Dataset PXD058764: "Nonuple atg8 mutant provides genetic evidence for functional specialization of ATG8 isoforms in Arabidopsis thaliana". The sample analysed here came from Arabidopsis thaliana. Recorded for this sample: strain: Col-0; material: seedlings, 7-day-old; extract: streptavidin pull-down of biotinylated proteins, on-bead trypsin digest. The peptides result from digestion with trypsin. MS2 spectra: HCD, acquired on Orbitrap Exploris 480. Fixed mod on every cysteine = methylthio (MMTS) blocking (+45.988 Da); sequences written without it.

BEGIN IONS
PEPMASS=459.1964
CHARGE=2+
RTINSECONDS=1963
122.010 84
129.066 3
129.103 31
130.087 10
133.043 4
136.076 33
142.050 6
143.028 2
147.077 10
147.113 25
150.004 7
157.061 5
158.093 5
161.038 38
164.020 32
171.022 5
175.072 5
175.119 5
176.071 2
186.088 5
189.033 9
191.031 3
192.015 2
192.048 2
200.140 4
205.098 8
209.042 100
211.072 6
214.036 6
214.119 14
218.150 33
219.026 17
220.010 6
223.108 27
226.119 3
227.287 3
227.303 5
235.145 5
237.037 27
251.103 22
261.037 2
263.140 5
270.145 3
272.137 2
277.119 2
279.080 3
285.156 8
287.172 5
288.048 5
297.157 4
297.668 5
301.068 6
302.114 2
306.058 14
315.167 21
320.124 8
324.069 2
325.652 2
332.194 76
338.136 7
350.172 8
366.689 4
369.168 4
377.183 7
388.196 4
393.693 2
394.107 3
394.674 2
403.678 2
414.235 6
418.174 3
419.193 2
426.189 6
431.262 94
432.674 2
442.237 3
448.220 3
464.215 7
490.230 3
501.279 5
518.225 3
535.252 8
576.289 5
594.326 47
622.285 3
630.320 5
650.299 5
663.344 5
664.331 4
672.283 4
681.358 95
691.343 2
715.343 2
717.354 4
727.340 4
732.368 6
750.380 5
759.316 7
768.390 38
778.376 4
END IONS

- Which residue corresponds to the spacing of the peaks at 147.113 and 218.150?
  The distance between the peaks is 71.037, which fits the residue mass of alanine (A), 71.037.

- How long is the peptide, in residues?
  A total of 8 residues.

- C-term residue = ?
  Lysine [K].

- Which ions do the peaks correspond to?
  a2: 209.04
y6: 681.36
y4: 431.26
a1: 122.01
y3: 332.19
y5: 594.33
y7: 768.39
immonium Y: 136.08
y2: 218.15
y1-H2O: 129.10
b2: 237.04
internal SY-CO: 223.11
y1: 147.11
internal SY: 251.10
y3-NH3: 315.17
b2-H2O: 219.03
internal VN: 214.12
b3-H2O: 306.06
y1-NH3: 130.09
internal SS-CO: 147.08
internal SYV: 350.17
internal VNA: 285.16
internal SSY-H2O: 320.12
internal SSY: 338.14
internal YVN: 377.18
internal SYVN: 464.22
y4-NH3: 414.24
internal YV-CO: 235.15
internal NA: 186.09
y7-H2O: 750.38
internal SS-H2O: 157.06
internal SS: 175.07
internal NA-CO: 158.09
y6-H2O: 663.34
y5++: 297.67
internal YV: 263.14
y2-H2O: 200.14
y6-NH3: 664.33
internal YVNA: 448.22
b3: 324.07

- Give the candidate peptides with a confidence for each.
  CSSYVNAK, 99%

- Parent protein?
  Beta-glucosidase 23 (BGLU23, Q9SR37), residues 222 to 229 (other genes whose proteins hold it: 2).

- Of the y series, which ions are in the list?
  y1, y2, y3, y4, y5, y6 and y7.

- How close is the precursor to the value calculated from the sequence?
  Calculated m/z: 459.1964; error: 0.0 ppm.